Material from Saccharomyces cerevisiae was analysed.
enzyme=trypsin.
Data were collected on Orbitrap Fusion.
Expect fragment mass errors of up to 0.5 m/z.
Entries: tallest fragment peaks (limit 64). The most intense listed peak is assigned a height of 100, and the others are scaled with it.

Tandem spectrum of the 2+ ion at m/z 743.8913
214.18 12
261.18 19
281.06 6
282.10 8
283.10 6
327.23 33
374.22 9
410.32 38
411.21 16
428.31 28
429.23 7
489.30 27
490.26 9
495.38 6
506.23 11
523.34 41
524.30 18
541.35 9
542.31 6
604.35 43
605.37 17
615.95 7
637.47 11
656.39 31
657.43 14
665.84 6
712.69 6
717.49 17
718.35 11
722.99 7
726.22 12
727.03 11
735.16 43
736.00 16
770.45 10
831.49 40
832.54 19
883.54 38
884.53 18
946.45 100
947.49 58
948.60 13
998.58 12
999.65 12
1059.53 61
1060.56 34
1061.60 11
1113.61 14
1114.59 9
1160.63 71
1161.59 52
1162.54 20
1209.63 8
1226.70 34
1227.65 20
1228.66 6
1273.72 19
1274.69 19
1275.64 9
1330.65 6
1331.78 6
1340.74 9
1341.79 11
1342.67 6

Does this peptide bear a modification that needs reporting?
Yes. Mods: carbamidomethylation on the N-terminus.

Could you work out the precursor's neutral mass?
Taking the proton mass 1.00728 off the m/z and then multiplying by 2 gives 1485.768 Da.

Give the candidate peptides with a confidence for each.
[Carbamidomethyl]-VGLTLDNIDDINK
Conf.: 90%

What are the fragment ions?
261.18 [y(2)]; 374.22 [y(3)]; 489.30 [y(4)]; 604.35 [y(5)]; 717.49 [y(6)]; 831.49 [y(7)]; 946.45 [y(8)]; 1059.53 [y(9)]; 1160.63 [y(10)]; 1273.72 [y(11)]; 637.47 [y(11) 2+]; 1330.65 [y(12)]; 665.84 [y(12) 2+]; 214.18 [b(2)]; 327.23 [b(3)]; 428.31 [b(4)]; 541.35 [b(5)]; 656.39 [b(6)]; 770.45 [b(7)]; 883.54 [b(8)]; 998.58 [b(9)]; 1113.61 [b(10)]; 1226.70 [b(11)]; 1340.74 [b(12)]; 410.32 [b(4)-H2O]; 523.34 [b(5)-H2O]; 1209.63 [b(11)-NH3]; 735.16 [precursor-H2O 2+]; 429.23 [b(4) isotope]; 490.26 [y(4) isotope]; 524.30 [b(5)-H2O isotope]; 605.37 [y(5) isotope]; 657.43 [b(6) isotope]; 832.54 [y(7) isotope]; 884.53 [b(8) isotope]; 947.49 [y(8) isotope]; 1060.56 [y(9) isotope]; 1114.59 [b(10) isotope]; 1161.59 [y(10) isotope]; 1227.65 [b(11) isotope]; 1331.78 [y(12) isotope]